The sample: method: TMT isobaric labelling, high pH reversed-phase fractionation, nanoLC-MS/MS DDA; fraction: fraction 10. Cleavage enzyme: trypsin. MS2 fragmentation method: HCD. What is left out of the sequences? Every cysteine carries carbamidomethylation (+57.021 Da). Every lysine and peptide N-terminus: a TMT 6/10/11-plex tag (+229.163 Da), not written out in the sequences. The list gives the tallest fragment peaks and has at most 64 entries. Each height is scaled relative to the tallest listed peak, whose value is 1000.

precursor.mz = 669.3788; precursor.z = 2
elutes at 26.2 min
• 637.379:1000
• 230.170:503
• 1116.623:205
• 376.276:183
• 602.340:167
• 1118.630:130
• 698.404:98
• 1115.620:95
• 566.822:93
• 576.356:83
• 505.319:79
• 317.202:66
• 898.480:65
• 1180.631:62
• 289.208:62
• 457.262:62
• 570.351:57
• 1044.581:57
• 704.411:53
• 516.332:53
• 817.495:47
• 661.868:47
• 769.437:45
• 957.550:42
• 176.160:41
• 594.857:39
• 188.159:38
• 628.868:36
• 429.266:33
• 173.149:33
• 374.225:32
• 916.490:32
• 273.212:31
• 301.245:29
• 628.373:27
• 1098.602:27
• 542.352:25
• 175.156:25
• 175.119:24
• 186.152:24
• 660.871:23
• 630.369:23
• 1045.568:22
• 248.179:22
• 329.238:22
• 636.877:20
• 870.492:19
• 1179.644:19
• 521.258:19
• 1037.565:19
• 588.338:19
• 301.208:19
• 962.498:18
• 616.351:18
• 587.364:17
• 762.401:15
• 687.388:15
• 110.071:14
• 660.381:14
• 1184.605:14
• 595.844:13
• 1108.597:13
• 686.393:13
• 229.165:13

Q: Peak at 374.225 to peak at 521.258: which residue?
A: Gap 147.033: methionine (M) with oxidation, residue mass 147.035.

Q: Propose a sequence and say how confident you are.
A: {"SGM[Oxidation]LQAEK": "99%"}

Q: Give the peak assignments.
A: y1 at 376.276 | y2 at 505.319 | y3 at 576.356 | y4 at 704.411 | y5 at 817.495 | b1 at 317.202 | b2 at 374.225 | b3 at 521.258 | b5 at 762.401 | y4-H2O at 686.393 | y4-NH3 at 687.388 | b3-CH4SO at 457.262 | b5-CH4SO at 698.404 | b6-CH4SO at 769.437 | b7-CH4SO at 898.480 | a1 at 289.208 | precursor-CH4SO²⁺ at 637.379 | precursor-H2O²⁺ at 660.381 | precursor-NH3²⁺ at 660.871 | whole tag at 230.170

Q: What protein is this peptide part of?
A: Nucleoprotein TPR (TPR, P12270, Homo sapiens), residues 1318 to 1325; the same sequence is also encoded elsewhere (other genes: 1).

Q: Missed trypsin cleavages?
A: Zero missed sites.

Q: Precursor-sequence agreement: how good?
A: Theory gives m/z 669.3786; the error is then +0.3 ppm.